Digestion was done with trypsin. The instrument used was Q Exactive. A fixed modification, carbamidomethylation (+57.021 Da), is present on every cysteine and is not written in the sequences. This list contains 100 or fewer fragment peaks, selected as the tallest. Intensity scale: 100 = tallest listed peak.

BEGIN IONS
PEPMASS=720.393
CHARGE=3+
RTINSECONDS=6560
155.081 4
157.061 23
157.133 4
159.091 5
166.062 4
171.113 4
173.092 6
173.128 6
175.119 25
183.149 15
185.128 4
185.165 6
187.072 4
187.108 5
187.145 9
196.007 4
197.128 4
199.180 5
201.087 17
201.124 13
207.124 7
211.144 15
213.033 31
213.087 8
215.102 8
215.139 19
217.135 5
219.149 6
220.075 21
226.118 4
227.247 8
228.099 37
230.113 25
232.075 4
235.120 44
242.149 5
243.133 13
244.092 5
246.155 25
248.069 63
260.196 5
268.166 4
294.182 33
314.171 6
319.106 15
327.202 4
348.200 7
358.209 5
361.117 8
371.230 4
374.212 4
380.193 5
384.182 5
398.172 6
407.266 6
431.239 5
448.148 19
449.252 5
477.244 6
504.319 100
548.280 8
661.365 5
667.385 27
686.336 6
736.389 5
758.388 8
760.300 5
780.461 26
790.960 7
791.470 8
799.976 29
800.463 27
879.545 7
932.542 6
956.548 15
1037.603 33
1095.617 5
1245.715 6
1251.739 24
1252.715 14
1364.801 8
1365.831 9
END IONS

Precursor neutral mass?
Subtract 1.00728 from the m/z and multiply the result by 3: 2158.157 Da.

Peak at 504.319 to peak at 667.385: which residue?
The difference is 163.066, which corresponds to tyrosine (Y), residue mass 163.063.

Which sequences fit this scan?
* SCAEIPHLTLGTVLYPLFK (0.99)

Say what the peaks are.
{"171.11": "internal-LG", "173.09": "internal-AE-CO", "173.13": "internal-TV-CO", "183.15": "internal-IP-CO", "187.15": "internal-LT-CO", "197.13": "internal-LT-H2O", "201.09": "internal-AE", "201.12": "internal-TV", "207.12": "internal-PH-CO", "211.14": "internal-IP", "215.14": "internal-LT", "220.08": "a2", "232.08": "internal-CA", "235.12": "internal-PH", "243.13": "internal-EI", "248.07": "b2", "294.18": "y2", "314.17": "internal-AEI", "319.11": "b3", "348.20": "internal-IPH", "361.12": "internal-CAE", "371.23": "internal-LGTV", "398.17": "b7²⁺", "407.27": "y3", "448.15": "b4", "449.25": "internal-PHLT", "477.24": "internal-EIPH", "504.32": "y4", "667.39": "y5", "780.46": "y6", "790.96": "y14-H2O²⁺", "791.47": "y14-NH3²⁺", "799.98": "y14²⁺", "879.55": "y7", "956.55": "y17²⁺", "1037.60": "y9", "1251.74": "y11", "1364.80": "y12"}

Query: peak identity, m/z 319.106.
The ion b3 accounts for m/z 319.106: the first 3 residues (SCA), charge 1+.

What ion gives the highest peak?
The peak at m/z 504.319 belongs to y4, i.e. the last 4 residues (PLFK), charge 1+.

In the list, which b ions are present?
b2, b3, b4 and b7.